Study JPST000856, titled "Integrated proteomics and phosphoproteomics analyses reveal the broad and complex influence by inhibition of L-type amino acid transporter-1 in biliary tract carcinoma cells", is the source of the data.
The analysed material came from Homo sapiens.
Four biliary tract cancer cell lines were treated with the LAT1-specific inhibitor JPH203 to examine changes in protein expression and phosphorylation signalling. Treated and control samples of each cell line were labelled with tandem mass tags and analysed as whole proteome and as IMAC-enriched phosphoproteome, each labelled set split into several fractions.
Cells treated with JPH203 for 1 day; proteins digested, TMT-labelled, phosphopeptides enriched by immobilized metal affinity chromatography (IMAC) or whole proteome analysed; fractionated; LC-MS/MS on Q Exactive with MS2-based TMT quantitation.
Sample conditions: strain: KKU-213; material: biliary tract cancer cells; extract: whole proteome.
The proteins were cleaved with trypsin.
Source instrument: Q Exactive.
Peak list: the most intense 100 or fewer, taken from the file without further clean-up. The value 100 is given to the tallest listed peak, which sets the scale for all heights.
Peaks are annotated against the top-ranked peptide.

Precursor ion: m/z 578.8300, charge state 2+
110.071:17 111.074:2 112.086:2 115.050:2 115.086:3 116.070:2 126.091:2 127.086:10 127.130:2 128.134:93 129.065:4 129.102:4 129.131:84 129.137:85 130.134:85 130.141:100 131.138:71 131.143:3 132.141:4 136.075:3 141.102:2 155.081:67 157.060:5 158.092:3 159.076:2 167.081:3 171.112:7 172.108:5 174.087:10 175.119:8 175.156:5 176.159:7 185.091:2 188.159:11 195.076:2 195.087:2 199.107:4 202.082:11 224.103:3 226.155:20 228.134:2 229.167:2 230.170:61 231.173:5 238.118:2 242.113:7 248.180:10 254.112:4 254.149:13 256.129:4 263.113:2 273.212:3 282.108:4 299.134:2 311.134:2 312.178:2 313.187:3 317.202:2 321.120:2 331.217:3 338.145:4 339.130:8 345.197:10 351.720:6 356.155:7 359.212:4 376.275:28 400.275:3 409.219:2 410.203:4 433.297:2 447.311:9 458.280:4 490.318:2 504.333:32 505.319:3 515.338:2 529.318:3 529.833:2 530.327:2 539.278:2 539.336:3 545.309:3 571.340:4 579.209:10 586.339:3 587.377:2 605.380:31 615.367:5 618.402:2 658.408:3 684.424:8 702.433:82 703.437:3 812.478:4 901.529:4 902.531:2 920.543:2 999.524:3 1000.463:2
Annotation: reporter ion 130.141, reporter ion 128.134, reporter ion 129.137, reporter ion 130.134, reporter ion 129.131, y5 702.433, reporter ion 131.138, intact tag 230.170, y3 504.333, y4 605.380, y1 376.275, int. PGV 254.149, b2 202.082, a2 174.087, y2 447.311, b4-NH3 339.130, y5-H2O 684.424, int. SPG 242.113, b4 356.155, y5²⁺ 351.720, intact tag+i 231.173, b3-NH3 282.108, b4-H2O 338.145, int. PTG 256.129, reporter ion+i 132.141, int. SPG-H2O 224.103, reporter ion 131.143, y5+i 703.437, reporter ion 127.130, b3 299.134, int. PTG-H2O 238.118
Top hit: NSPGVPTGAK[TMT6plex]
Reliability: near certain, 99%
Other contenders: none
Modifications: a TMT 6/10/11-plex tag on K10
Formula: C47[13C]4H86N13[15N]O16
Precursor error: +0.3 ppm
Explained intensity: 72%
Cleavages seen: 8 of 9
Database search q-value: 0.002
Protein: Golgin subfamily A member 2 (GOLGA2, Q08379)
Residues: 36-45
Organism: Homo sapiens